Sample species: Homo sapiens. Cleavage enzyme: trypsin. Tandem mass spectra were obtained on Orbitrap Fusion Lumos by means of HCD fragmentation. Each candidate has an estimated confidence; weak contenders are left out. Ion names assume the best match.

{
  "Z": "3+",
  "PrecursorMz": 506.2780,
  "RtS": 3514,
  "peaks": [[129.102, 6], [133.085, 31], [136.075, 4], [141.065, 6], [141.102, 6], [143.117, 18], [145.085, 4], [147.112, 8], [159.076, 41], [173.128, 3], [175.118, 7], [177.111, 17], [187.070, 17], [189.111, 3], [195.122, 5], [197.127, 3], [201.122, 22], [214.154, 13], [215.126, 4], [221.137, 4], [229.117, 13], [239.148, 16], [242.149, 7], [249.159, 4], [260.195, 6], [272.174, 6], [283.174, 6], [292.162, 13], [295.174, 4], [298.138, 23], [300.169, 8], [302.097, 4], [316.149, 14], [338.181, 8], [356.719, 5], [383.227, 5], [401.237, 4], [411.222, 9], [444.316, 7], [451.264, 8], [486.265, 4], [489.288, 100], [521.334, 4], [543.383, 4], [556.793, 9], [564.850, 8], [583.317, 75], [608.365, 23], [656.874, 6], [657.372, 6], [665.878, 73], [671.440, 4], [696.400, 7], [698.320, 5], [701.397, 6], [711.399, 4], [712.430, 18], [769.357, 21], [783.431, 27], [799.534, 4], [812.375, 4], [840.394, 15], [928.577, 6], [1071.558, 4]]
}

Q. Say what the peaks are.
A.
| m/z | ion |
|---|---|
| 147.112 | y(1) +K |
| 260.195 | y(2) +L |
| 444.316 | y(4) +AL |
| 543.383 | y(5) +V |
| 671.440 | y(6) +Q |
| 799.534 | y(7) +K |
| 928.577 | y(8) +E |
| 521.334 | y(9)^2 +I |
| 564.850 | y(10)^2 +S |
| 608.365 | y(11)^2 +S |
| 665.878 | y(12)^2 +D |
| 701.397 | y(13)^2 +A |
| 187.070 | b(2) +DA |
| 302.097 | b(3) +D |
| 129.102 | y(1)-H2O |
| 656.874 | y(12)-H2O^2 |
| 657.372 | y(12)-NH3^2 |
| 159.076 | a(2) |

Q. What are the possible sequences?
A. DADSSIEKQVALLK [0.99]

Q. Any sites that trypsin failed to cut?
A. 1: after K8.

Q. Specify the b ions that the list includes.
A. b2 and b3.

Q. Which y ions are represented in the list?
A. y1, y2, y4, y5, y6, y7, y8, y9, y10, y11, y12 and y13.